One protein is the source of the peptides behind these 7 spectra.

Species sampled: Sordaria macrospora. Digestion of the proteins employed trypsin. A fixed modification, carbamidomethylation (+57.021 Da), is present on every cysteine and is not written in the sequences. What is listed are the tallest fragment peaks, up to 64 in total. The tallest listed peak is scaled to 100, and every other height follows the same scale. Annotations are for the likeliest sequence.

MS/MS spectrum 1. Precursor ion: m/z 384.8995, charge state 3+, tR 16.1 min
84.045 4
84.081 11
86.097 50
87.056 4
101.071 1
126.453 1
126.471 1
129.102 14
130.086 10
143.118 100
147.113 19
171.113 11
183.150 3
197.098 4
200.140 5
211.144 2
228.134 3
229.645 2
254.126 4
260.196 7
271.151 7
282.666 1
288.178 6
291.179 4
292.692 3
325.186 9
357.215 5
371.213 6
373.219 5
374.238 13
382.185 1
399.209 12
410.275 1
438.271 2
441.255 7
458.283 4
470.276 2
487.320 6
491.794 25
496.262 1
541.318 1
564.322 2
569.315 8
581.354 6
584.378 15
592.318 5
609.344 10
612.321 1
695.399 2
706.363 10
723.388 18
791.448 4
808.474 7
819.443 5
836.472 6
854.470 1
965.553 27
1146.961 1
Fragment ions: 147.113 is y1 +K | 260.196 is y2 +L | 374.238 is y3 +N | 487.320 is y4 +I | 584.378 is y5 +P | 292.692 is y5^2 | 491.794 is y8^2 +NRQ | 171.113 is b2 +GI | 441.255 is b4 +NR | 569.315 is b5 +Q | 129.102 is y1-H2O | 130.086 is y1-NH3 | 357.215 is y3-NH3 | 965.553 is y8-NH3 | 143.118 is a2 | 541.318 is a5 | 183.150 is internal PI-CO | 200.140 is internal IN-CO | 211.144 is internal PI | 228.134 is internal IN | 271.151 is internal NR | 325.186 is internal PIN | 399.209 is internal NRQ | 438.271 is internal PINL | 496.262 is internal NRQP | 84.045 is Q-NH3 immonium | 84.081 is K-NH3 immonium | 86.097 is L/I immonium | 87.056 is N immonium | 101.071 is Q immonium
Likeliest peptide: GINRQPINLK (prob. 0.99)

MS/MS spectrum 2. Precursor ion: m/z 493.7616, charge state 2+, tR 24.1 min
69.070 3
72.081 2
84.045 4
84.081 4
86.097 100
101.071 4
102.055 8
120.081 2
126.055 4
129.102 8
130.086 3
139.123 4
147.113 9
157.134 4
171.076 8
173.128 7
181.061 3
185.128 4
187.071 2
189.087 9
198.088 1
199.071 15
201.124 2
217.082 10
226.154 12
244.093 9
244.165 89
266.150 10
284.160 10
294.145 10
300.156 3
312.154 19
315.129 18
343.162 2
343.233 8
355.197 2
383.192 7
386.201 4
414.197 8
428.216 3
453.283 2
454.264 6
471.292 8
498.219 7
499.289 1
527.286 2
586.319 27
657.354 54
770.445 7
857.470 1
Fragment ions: 147.113 is y1 +K | 244.165 is y2 +P | 343.233 is y3 +V | 471.292 is y4 +Q | 586.319 is y5 +D | 657.354 is y6 +A | 770.445 is y7 +I | 857.470 is y8 +S | 217.082 is b2 +ES | 129.102 is y1-H2O | 130.086 is y1-NH3 | 226.154 is y2-H2O | 453.283 is y4-H2O | 454.264 is y4-NH3 | 199.071 is b2-H2O | 312.154 is b3-H2O | 383.192 is b4-H2O | 498.219 is b5-H2O | 102.055 is a1 | 189.087 is a2 | 157.134 is internal IA-CO | 173.128 is internal SI-CO | 185.128 is internal IA | 187.071 is internal AD | 201.124 is internal SI | 244.093 is internal DQ | 300.156 is internal IAD | 315.129 is internal ADQ | 343.162 is internal DQV | 414.197 is internal ADQV | 428.216 is internal IADQ | 72.081 is V immonium | 84.045 is E-H2O immonium | 84.081 is K-NH3 immonium | 86.097 is L/I immonium | 101.071 is Q immonium
Likeliest peptide: ESIADQVPK (prob. 0.99)

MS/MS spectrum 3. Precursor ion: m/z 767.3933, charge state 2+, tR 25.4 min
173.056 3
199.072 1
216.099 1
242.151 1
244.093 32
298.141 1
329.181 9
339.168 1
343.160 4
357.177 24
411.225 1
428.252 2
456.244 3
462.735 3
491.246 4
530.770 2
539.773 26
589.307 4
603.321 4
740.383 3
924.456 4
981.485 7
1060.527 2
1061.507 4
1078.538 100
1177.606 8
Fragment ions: 603.321 is y6 | 740.383 is y7 +H | 924.456 is y9 +PS | 462.735 is y9^2 | 981.485 is y10 +G | 491.246 is y10^2 | 1078.538 is y11 +P | 539.773 is y11^2 | 1177.606 is y12 +V | 589.307 is y12^2 | 173.056 is b2 +DG | 244.093 is b3 +A | 357.177 is b4 +I | 456.244 is b5 +V | 1060.527 is y11-H2O | 1061.507 is y11-NH3 | 530.770 is y11-H2O^2 | 339.168 is b4-H2O | 216.099 is a3 | 329.181 is a4 | 428.252 is a5 | 242.151 is internal GAI
Likeliest peptide: DGAIVPGPSHSGNIGR (prob. 0.99)

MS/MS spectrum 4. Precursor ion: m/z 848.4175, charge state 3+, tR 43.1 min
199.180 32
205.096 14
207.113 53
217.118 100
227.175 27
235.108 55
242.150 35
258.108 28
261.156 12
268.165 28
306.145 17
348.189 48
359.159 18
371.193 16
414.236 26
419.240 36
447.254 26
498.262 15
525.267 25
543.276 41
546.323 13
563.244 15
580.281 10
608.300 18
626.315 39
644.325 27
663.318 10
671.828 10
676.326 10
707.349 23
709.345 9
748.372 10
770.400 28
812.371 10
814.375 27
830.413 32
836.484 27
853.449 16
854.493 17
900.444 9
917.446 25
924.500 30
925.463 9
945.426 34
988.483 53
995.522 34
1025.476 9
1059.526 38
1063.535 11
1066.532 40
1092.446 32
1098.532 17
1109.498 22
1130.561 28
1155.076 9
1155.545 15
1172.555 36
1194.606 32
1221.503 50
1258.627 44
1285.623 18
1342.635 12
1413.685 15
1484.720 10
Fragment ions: 261.156 is y2 +NK | 447.254 is y4 +VS | 546.323 is y5 +V | 917.446 is y8 +M[+15.9949]SH | 988.483 is y9 +A | 1059.526 is y10 +A | 1130.561 is y11 +A | 1258.627 is y13 +GA | 1155.076 is y22^2 | 235.108 is b2 +AY | 348.189 is b3 +I | 814.375 is b7 | 1025.476 is b9 +PN | 1172.555 is b10 +F | 1285.623 is b11 +L | 1342.635 is b12 +G | 671.828 is b12^2 | 1413.685 is b13 +A | 707.349 is b13^2 | 1484.720 is b14 +A | 1098.532 is b21^2 | 853.449 is y8-CH4SO | 995.522 is y10-CH4SO | 925.463 is y18-NH3^2 | 663.318 is b12-NH3^2 | 207.113 is a2 | 242.150 is internal LGA
Likeliest peptide: AYINTNHPNFLGAAAAM[+15.9949]SHVVSNK (prob. 0.99)

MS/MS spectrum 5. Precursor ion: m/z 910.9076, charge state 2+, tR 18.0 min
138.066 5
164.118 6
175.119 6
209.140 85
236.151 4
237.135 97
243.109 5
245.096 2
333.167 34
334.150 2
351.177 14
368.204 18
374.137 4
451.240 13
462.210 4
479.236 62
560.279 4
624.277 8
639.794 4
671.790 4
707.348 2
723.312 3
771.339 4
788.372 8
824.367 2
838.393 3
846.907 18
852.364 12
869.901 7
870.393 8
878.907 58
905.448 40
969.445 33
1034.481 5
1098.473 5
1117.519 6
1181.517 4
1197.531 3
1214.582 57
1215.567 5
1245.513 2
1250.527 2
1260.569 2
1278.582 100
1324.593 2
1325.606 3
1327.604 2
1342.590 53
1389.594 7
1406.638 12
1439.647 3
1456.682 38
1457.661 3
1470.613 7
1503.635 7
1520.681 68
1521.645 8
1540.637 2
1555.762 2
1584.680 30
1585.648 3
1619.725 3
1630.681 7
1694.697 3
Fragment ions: 175.119 is y1 +R | 624.277 is y5 | 771.339 is y6 +F | 969.445 is y8 +PT | 1098.473 is y9 +E | 1245.513 is y10 +M[+15.9949] | 1342.590 is y11 +P | 671.790 is y11^2 | 1470.613 is y12 +Q | 1584.680 is y13 +N | 237.135 is b2 +HV | 351.177 is b3 +N | 479.236 is b4 +Q | 723.312 is b6 +PM[+15.9949] | 852.364 is b7 +E | 1197.531 is b10 +PTF | 560.279 is y5-CH4SO | 707.348 is y6-CH4SO | 905.448 is y8-CH4SO | 1034.481 is y9-CH4SO | 1181.517 is y10-CH4SO | 1278.582 is y11-CH4SO | 639.794 is y11-CH4SO^2 | 1406.638 is y12-CH4SO | 1520.681 is y13-CH4SO | 333.167 is b3-H2O | 334.150 is b3-NH3 | 462.210 is b4-NH3 | 788.372 is b7-CH4SO | 209.140 is a2 | 451.240 is a4 | 824.367 is a7 | 878.907 is prec-CH4SO^2 | 243.109 is internal NQ | 245.096 is internal PM[+15.9949] | 374.137 is internal PM[+15.9949]E
Likeliest peptide: HVNQPM[+15.9949]EPTFSQSM[+15.9949]R (prob. 0.99)

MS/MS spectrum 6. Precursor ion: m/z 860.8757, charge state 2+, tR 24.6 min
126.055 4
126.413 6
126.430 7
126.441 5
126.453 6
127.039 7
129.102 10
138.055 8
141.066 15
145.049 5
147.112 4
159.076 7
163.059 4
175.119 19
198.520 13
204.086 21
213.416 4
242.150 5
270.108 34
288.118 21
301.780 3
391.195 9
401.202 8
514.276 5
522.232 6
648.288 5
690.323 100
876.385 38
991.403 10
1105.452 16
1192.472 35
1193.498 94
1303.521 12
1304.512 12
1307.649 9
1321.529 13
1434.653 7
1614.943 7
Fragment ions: 175.119 is y1 +R | 391.195 is y3 +TD | 522.232 is y4 +M | 690.323 is y6 +PA | 876.385 is y8 +GE | 991.403 is y9 +D | 1105.452 is y10 +N | 1192.472 is y11 +S | 159.076 is b2 +GT | 288.118 is b3 +E | 401.202 is b4 +L | 1303.521 is y12-NH3 | 141.066 is b2-H2O | 270.108 is b3-H2O | 242.150 is internal LQ
Likeliest peptide: GTELQSNDGEPAMTDR (prob. 0.99)

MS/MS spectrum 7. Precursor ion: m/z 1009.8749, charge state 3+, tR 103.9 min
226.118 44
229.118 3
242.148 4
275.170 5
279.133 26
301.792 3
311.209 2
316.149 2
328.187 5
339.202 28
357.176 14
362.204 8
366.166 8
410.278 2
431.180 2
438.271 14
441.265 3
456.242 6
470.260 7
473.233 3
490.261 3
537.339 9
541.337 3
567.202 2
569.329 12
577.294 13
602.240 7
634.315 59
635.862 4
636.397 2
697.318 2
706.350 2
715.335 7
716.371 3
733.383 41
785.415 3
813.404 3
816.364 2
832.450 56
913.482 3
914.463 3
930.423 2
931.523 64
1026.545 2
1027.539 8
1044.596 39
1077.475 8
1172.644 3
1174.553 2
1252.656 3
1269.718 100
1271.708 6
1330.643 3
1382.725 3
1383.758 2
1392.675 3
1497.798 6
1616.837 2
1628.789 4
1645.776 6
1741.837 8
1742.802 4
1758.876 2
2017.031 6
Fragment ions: 275.170 is y3 +AGK | 362.204 is y4 +S | 490.261 is y5 +Q | 577.294 is y6 +S | 634.315 is y7 +G | 733.383 is y8 +V | 832.450 is y9 +V | 931.523 is y10 +V | 1044.596 is y11 +I | 1172.644 is y12 +Q | 1269.718 is y13 +P | 1497.798 is y15 +DL | 242.148 is b2 +LQ | 357.176 is b3 +D | 470.260 is b4 +L | 569.329 is b5 +V | 1330.643 is b12 | 1645.776 is b15 +SLD | 1758.876 is b16 +L | 473.233 is y5-NH3 | 716.371 is y8-NH3 | 813.404 is b7-NH3 | 913.482 is b8-H2O | 914.463 is b8-NH3 | 1026.545 is b9-H2O | 1027.539 is b9-NH3 | 1628.789 is b15-NH3 | 1741.837 is b16-NH3 | 541.337 is a5 | 226.118 is internal PQ | 229.118 is internal DL | 316.149 is internal DSL | 328.187 is internal DLV | 339.202 is internal LPQ | 431.180 is internal DSLD | 438.271 is internal PQIV | 456.242 is internal QDLV | 537.339 is internal PQIVV
Likeliest peptide: LQDLVFNTIGNDSLDLPQIVVVGSQSAGK (prob. 0.99)

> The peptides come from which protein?
dynamin GTPase (SMACR_08468, A0A8S8ZH50).

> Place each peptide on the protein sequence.
LQDLVFNTIGNDSLDLPQIVVVGSQSAGK (15-43), GINRQPINLK (134-143), AYINTNHPNFLGAAAAMSHVVSNK (505-528), DGAIVPGPSHSGNIGR (637-652), HVNQPMEPTFSQSMR (653-667), GTELQSNDGEPAMTDR (695-710), ESIADQVPK (731-739).

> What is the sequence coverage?
They account for 119 of the protein's 802 residues (15%).